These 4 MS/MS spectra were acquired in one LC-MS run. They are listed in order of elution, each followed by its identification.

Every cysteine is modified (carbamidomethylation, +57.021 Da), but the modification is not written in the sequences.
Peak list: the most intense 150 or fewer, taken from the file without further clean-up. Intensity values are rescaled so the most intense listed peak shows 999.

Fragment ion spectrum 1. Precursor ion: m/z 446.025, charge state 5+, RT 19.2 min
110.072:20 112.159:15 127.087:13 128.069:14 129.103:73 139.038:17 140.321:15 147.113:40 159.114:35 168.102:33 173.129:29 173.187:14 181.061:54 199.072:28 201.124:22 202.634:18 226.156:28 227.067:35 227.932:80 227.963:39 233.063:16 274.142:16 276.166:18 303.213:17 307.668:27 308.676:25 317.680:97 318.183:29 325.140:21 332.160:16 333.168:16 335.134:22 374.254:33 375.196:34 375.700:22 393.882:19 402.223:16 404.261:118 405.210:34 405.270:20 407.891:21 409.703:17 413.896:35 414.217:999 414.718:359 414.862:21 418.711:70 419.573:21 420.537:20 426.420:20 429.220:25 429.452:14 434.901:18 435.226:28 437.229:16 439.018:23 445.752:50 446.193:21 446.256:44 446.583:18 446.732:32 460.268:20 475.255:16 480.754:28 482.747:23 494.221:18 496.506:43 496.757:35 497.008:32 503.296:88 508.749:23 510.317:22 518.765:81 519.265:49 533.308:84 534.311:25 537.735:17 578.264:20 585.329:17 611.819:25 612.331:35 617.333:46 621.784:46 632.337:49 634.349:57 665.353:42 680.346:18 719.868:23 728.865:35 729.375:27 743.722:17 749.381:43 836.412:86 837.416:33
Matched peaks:
ion	m/z
y1+	147.113
y2+	303.213
y3+	404.261
y3++	202.634
y4+	533.308
y5+	634.349
y5++	317.680
y6+	749.381
y6++	375.196
y7+	836.412
y7++	418.711
y8++	475.255
y9++	518.765
y11++	611.819
y12++	680.346
y13++	728.865
y1-H2O+	129.103
y5-NH3+	617.333
y5-H2O++	308.676
y7-H2O++	409.703
y13-H2O++	719.868
b2-NH3+	227.067
b9-NH3++	494.221
b10-NH3++	537.735
SVS internal	274.142
PKPH internal	460.268
Imm-H	110.072
y5++ isotope	318.183
y6++ isotope	375.700
y9++ isotope	519.265
y4+ isotope	534.311
y7+ isotope	837.416
Top hit: QDGPM(ox)PKPHSVSLSDTETRK (prob. 0.99)
Intensity explained: 30%

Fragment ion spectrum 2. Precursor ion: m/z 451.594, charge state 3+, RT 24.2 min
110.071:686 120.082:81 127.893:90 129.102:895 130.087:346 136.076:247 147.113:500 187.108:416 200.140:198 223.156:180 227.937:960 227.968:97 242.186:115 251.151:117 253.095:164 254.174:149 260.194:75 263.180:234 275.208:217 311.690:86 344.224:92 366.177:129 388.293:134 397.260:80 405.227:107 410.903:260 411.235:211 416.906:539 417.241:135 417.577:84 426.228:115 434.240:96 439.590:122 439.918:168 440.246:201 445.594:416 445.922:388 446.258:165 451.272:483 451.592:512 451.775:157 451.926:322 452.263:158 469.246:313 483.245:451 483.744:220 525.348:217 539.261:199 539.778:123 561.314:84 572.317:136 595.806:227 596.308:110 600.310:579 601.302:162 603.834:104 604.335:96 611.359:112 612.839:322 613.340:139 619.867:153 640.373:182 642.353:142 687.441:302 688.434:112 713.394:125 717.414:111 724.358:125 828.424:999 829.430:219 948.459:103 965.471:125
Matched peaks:
ion	m/z
y1+	147.113
y2+	275.208
y3+	388.293
y4+	525.348
y4++	263.180
y5+	640.373
y10++	619.867
b5+	600.310
b6+	713.394
b7+	828.424
b8+	965.471
b8++	483.245
b9++	539.778
b10++	603.834
y1-H2O+	129.102
y1-NH3+	130.087
y5-H2O++	311.690
y10-NH3++	611.359
b8-NH3+	948.459
a2+	200.140
a5+	572.317
prec-H2O+++	445.594
prec-NH3+++	445.922
prec+++	451.592
HI-CO internal	223.156
IK internal	242.186
HI internal	251.151
DH internal	253.095
LDH internal	366.177
Imm-H	110.071
prec-NH3+++ isotope	446.258
prec+++ isotope	451.926
prec+++ 2nd isotope	452.263
b8++ isotope	483.744
b10++ isotope	604.335
b7+ isotope	829.430
Top hit: NLRSELDHIKK (prob. 0.99)
Intensity explained: 58%

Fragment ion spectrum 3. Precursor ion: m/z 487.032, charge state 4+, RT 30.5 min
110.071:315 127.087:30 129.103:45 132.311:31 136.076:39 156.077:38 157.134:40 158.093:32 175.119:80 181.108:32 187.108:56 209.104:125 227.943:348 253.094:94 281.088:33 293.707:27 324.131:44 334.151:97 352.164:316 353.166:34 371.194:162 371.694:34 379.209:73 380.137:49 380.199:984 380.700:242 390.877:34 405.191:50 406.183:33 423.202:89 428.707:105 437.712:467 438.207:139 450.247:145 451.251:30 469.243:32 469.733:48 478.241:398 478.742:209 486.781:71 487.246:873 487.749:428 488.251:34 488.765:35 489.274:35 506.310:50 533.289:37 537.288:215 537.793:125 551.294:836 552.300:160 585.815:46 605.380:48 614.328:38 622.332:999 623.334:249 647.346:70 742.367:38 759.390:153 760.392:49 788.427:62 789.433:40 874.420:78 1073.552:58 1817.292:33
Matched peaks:
ion	m/z
y1+	175.119
y4+	489.274
y6+	647.346
y10++	488.765
y11+	1073.552
y11++	537.288
y12++	585.815
y12+++	390.877
y13++	614.328
b5+	506.310
b6+	605.380
y1-NH3+	158.093
Imm-H	110.071
y11++ isotope	537.793
Top hit: LLHAAVLGPPGSGKGTVSQR (prob. 0.90)
Intensity explained: 12%

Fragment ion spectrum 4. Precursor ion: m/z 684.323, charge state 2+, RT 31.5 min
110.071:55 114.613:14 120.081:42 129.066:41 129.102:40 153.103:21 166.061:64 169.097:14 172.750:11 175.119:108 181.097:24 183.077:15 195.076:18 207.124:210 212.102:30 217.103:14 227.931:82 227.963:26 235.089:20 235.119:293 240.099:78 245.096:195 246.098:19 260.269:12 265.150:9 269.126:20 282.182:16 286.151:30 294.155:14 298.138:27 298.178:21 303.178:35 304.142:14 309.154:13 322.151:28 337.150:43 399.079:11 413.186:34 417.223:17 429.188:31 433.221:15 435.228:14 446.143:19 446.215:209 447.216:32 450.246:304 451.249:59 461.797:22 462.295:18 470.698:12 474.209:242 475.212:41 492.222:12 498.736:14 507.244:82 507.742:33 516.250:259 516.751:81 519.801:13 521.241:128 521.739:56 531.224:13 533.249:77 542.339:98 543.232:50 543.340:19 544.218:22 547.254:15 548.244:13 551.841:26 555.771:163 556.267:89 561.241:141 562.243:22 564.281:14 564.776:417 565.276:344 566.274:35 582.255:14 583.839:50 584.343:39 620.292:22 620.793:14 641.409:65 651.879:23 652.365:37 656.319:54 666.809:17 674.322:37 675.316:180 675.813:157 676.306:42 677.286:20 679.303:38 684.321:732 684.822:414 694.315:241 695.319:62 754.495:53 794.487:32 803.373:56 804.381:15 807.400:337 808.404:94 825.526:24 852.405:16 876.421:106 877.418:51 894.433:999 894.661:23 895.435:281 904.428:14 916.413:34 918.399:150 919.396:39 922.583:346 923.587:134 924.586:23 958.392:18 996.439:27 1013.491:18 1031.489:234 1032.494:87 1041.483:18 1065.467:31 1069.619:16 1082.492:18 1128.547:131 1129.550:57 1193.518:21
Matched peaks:
ion	m/z
y1+	175.119
y2+	303.178
y3+	450.246
y5+	694.315
y6+	807.400
y7+	894.433
y8+	1031.489
y8++	516.250
y9+	1128.547
y9++	564.776
b2+	240.099
b3+	337.150
b4+	474.209
b5+	561.241
b6+	674.322
b7+	803.373
b8+	918.399
b9+	1065.467
b10+	1193.518
y2-NH3+	286.151
y3-NH3+	433.221
y4-NH3+	548.244
y5-H2O+	676.306
y5-NH3+	677.286
y7-H2O+	876.421
y8-H2O+	1013.491
y8-H2O++	507.244
y9-H2O++	555.771
y10-NH3++	620.292
b5-H2O+	543.232
b5-NH3+	544.218
b6-H2O+	656.319
a2+	212.102
a3+	309.154
a4+	446.215
a5+	533.249
prec-H2O++	675.316
prec++	684.321
PH-CO internal	207.124
PH internal	235.119
PHS-H2O internal	304.142
PHS internal	322.151
PHSLE internal	564.281
PHSLED internal	679.303
Imm-H	110.071
Imm-F	120.081
a4+ isotope	447.216
y3+ isotope	451.249
b4+ isotope	475.212
y8-H2O++ isotope	507.742
y8++ isotope	516.751
y9-H2O++ isotope	556.267
b5+ isotope	562.243
y9++ isotope	565.276
y10-NH3++ isotope	620.793
prec-H2O++ isotope	675.813
prec++ isotope	684.822
y5+ isotope	695.319
b7+ isotope	804.381
y6+ isotope	808.404
y7-H2O+ isotope	877.418
y7+ isotope	895.435
b8+ isotope	919.396
y8+ isotope	1032.494
y9+ isotope	1129.550
Top hit: (pyro)-QQPHSLEDFQR (prob. 0.99)
Intensity explained: 78%

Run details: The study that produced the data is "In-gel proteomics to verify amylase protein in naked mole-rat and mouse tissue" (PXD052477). Species listed for the study: Mus musculus and Heterocephalus glaber. Conditions of this sample: extract: in-gel tryptic digest. Proteolytic enzyme: trypsin. The measurements used Orbitrap Exploris 480 as the mass spectrometer and HCD for fragmentation.